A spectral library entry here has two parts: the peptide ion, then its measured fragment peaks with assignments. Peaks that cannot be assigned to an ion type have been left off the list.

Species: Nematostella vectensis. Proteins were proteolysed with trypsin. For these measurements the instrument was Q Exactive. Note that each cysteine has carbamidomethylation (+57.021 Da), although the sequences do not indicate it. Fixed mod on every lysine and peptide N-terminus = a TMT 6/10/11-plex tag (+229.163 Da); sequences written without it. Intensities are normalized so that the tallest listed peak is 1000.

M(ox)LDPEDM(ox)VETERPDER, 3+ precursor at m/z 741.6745
(304.160, 1000) "y2"
(541.316, 443) "b3-CH4SO"
(175.118, 272) "y1"
(1554.695, 244) "y13-CH4SO"
(230.169, 130) "cleaved tag"
(605.314, 110) "b3"
(1213.574, 96) "y10-CH4SO"
(882.437, 95) "b6-CH4SO"
(672.339, 79) "y5"
(1855.850, 67) "b14-CH4SO"
(342.128, 57) "internal DPE"
(1031.471, 55) "y8"
(1618.693, 54) "y13"
(885.403, 51) "y7-NH3"
(902.428, 41) "y7"
(112.087, 37) "imm(R-NH3)"
(426.289, 36) "b2-CH4SO"
(286.150, 35) "y2-H2O"
(1014.445, 31) "y8-NH3"
(377.204, 29) "b1"
(1277.575, 25) "y10"
(767.410, 24) "b5-CH4SO"
(1328.599, 21) "y11-CH4SO"
(102.055, 19) "imm(E)"
Est. probability: 0.99

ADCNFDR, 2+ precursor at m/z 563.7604
(175.118, 1000) "y1"
(230.169, 401) "cleaved tag"
(711.285, 331) "y5"
(416.233, 323) "b2"
(120.080, 283) "imm(F)"
(690.304, 258) "b4"
(952.403, 251) "b6"
(158.092, 187) "y1-NH3"
(112.087, 140) "imm(R-NH3)"
(576.262, 127) "b3"
(301.206, 76) "b1"
(826.310, 73) "y6"
(273.118, 73) "y2-NH3"
(273.211, 70) "a1"
(662.310, 61) "a4"
(837.372, 60) "b5"
(809.377, 53) "a5"
(534.228, 40) "y4-NH3"
(548.268, 40) "a3"
(420.186, 34) "y3-NH3"
(133.042, 33) "imm(C(cam))"
(157.108, 32) "y1-H2O"
(290.144, 28) "y2"
(551.254, 28) "y4"
(694.258, 27) "y5-NH3"
Est. probability: 0.99

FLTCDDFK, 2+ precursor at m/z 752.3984
(230.169, 1000) "cleaved tag"
(523.342, 296) "y2"
(377.237, 273) "b1"
(376.274, 243) "y1"
(981.449, 200) "b6"
(638.369, 143) "y3"
(1014.473, 138) "y6"
(349.242, 133) "a1"
(866.424, 131) "b5"
(490.321, 125) "b2"
(120.081, 120) "imm(F)"
(1127.556, 108) "y7"
(591.368, 66) "b3"
(913.423, 61) "y5"
(1128.524, 34) "b7"
Est. probability: 0.99